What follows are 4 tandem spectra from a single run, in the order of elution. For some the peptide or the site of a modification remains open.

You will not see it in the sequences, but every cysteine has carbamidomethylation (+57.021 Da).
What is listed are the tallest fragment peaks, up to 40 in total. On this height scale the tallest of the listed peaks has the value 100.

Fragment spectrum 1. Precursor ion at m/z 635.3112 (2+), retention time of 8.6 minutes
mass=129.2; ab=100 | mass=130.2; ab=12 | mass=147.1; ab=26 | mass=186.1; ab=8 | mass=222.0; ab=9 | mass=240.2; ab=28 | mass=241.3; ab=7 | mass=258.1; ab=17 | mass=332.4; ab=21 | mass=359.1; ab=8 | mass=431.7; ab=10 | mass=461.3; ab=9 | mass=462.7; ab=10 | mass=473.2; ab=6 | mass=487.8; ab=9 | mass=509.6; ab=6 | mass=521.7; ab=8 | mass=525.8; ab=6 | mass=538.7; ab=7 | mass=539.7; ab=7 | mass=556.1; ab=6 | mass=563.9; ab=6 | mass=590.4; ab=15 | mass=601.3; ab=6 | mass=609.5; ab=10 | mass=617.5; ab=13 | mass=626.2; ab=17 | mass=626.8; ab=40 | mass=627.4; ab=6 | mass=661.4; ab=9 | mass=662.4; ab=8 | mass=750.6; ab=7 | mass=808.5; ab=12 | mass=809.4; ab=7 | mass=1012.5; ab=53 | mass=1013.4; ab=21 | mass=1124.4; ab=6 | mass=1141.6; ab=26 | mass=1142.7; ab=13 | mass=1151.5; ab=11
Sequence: QETELNGGFFK
Reliability: 98%
Intensity explained: 53%; Residues the ladder does not order: E4-L5, N6-F10
Labelled peaks: y1-H2O at 129.2, y9 at 1012.5, b2-H2O at 240.2, y10 at 1141.6, y1 at 147.1, y9 isotope at 1013.4, b2 at 258.1, precursor-H2O++ at 626.2, y10 isotope at 1142.7, b3 at 359.1, b5 at 601.3, y10-NH3 at 1124.4

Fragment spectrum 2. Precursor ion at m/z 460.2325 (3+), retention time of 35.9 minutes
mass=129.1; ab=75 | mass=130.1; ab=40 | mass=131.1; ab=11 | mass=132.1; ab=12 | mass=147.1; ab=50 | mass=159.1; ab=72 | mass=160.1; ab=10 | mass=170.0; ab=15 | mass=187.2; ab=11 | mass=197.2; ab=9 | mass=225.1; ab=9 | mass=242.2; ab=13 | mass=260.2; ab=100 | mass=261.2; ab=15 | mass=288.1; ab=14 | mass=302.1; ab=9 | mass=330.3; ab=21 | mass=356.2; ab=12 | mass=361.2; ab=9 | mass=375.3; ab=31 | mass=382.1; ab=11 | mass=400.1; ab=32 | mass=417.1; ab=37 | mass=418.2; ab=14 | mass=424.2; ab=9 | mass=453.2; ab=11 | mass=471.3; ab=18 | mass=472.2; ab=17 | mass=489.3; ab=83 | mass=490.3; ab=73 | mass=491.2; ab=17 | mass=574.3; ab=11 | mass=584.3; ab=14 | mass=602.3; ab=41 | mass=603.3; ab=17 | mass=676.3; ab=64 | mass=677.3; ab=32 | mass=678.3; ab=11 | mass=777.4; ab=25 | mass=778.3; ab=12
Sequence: no reliable match

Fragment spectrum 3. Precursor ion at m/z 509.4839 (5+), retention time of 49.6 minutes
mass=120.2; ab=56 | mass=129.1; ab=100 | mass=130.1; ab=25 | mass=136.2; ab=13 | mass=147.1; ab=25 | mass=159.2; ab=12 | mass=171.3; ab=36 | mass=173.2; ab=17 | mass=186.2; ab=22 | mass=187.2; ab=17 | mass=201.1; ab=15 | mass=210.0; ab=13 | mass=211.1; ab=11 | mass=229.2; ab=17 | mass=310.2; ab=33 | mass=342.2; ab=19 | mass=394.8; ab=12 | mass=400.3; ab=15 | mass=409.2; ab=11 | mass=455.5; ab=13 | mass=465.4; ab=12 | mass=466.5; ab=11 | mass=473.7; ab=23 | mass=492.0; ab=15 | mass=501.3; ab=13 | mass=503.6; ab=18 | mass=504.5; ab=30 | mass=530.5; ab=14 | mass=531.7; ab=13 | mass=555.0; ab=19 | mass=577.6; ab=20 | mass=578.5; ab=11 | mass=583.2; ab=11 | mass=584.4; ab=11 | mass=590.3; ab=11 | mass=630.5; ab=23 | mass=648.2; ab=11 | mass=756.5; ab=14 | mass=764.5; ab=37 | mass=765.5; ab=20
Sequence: unidentified

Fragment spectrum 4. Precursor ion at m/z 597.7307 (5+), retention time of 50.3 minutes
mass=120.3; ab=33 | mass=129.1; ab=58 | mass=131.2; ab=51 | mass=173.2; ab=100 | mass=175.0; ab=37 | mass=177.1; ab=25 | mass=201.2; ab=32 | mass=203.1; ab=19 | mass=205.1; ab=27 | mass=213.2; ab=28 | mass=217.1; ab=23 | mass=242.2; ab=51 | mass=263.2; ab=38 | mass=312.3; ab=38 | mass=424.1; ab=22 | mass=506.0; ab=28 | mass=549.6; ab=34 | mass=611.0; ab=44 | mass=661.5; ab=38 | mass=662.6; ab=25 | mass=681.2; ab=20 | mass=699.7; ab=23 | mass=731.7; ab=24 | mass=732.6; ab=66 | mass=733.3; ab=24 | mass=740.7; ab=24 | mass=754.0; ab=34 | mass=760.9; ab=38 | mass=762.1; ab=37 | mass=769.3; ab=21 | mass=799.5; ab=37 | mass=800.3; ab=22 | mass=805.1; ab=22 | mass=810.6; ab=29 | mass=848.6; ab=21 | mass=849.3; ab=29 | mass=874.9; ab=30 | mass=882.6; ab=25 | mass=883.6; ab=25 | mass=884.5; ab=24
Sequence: LQSLFDSPDFSKITGKPIKLTQVEHR
Reliability: 99%
Intensity explained: 33%; Residues the ladder does not order: L1-Q2, S3-L4, D6-D9, F10-S11, K12-I13, T14-K16, P17-I18, T21-E24
Labelled peaks: b2 at 242.2, y10++ at 611.0, y2 at 312.3, y17+++ at 661.5, y21+++ at 799.5, y1 at 175.0, y13++ at 754.0, imm F at 120.3, y15++ at 874.9, y8++ at 506.0, y7 at 882.6, y22+++ at 848.6, y6 at 769.3

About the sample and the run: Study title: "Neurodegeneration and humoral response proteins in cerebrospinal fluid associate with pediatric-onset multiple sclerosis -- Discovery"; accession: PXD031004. The analysed material came from Homo sapiens. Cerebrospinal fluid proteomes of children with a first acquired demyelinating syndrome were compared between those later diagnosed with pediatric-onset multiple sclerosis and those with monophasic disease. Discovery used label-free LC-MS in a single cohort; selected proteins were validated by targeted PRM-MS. Sample conditions: material: cerebrospinal fluid; time: first demyelinating attack. Peptides were generated by digestion with trypsin. Instrument | Orbitrap Fusion. Fragment m/z values are accurate only to about 0.5.